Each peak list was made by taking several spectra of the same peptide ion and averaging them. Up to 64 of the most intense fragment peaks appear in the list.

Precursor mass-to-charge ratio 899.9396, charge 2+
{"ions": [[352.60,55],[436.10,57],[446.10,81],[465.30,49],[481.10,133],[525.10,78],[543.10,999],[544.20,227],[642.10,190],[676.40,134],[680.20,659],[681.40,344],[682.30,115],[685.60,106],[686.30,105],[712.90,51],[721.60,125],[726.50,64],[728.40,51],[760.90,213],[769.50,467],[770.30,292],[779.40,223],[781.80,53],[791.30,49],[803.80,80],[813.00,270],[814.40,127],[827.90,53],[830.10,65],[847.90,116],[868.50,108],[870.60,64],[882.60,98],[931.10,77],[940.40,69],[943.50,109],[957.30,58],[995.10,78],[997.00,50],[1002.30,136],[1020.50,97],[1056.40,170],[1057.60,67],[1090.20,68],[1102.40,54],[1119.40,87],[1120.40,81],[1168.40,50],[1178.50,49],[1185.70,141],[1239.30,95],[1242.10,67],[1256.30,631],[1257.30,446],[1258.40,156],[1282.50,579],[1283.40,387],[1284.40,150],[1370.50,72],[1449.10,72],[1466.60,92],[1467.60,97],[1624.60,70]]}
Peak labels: {"y4": 446.10, "y5-H2O": 525.10, "y5": 543.10, "y5 iso1": 544.20, "y11(2+)": 642.10, "y12-H2O(2+)": 676.40, "y6": 680.20, "y12(2+)": 685.60, "y14(2+)": 769.50, "y7": 779.40, "y15(2+) or b16(2+)": 813.00, "b10-H2O": 1002.30, "b10": 1020.50, "y9": 1056.40, "y9 iso1": 1057.60, "b11-NH3": 1102.40, "b11": 1119.40, "y10-NH3": 1168.40, "y10": 1185.70, "b12-NH3": 1239.30, "b12": 1256.30, "b12 iso1": 1257.30, "y11": 1282.50, "y11 iso1": 1283.40, "b14": 1466.60, "b14 iso1": 1467.60}
Peptide: SSSPASPENYVHPLTGR (99%)
PTMs: none
Chemical formula: C77H119N23O27
Calculated monoisotopic mass: 1797.8646 Da
Intensity explained: 64%
From protein: SH3 and multiple ankyrin repeat domains protein 2 (Shank2, Q9QX74)
Species: Rattus norvegicus
Order not fixed by the main ion series: P4-A5, N9-Y10, T15-R17

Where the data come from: Sample source (organism): Rattus norvegicus. Peptides were fragmented with CID. The fragment scans are low resolution (about ±0.5 m/z).